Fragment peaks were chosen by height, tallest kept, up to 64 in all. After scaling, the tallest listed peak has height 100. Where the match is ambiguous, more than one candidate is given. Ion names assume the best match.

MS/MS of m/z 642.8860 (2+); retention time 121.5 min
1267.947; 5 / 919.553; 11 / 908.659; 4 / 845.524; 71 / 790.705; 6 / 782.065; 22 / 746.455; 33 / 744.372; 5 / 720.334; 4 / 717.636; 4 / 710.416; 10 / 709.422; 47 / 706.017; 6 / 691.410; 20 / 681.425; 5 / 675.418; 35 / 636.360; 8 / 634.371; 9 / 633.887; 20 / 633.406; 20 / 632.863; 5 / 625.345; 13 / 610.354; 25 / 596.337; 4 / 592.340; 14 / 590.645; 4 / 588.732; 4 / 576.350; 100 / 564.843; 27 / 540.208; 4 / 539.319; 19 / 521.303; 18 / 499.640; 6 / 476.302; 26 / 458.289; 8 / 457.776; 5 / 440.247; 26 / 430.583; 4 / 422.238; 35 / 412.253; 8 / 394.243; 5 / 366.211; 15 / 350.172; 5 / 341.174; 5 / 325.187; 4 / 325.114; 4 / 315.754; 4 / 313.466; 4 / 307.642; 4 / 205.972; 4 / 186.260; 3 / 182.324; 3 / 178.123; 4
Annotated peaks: 366.21 (y3), 576.35 (y5), 675.42 (y6), 746.46 (y7), 845.52 (y8), 564.84 (y11++), 440.25 (b5), 539.32 (b6), 610.35 (b7), 709.42 (b8), 919.55 (b10), 422.24 (b5-H2O), 521.30 (b6-H2O), 592.34 (b7-H2O), 691.41 (b8-H2O), 412.25 (a5), 681.43 (a8), 633.89 (parent-H2O++), 634.37 (parent-NH3++)
Match: VGPSVVAVPLPLH
Certainty: very high
Mods: none
Molecular formula: C61H101N15O15
Monoisotopic mass: 1283.7602 Da
Mass error: -2.1 ppm
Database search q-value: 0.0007
Organism: Bos taurus
Observed mass: 1283.757 Da
Order not shown by the fragments: V1-G2, P3-V5, P9-L10, P11-H13

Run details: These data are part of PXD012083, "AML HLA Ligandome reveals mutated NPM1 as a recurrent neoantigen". Sample source (organism): Homo sapiens. Recorded for this sample: material: peripheral blood mononuclear cells; clinical group: acute myeloid leukemia; extract: HLA-bound peptides (immunoprecipitation). Measurement was carried out with no protease digestion. Fragmentation type: CID.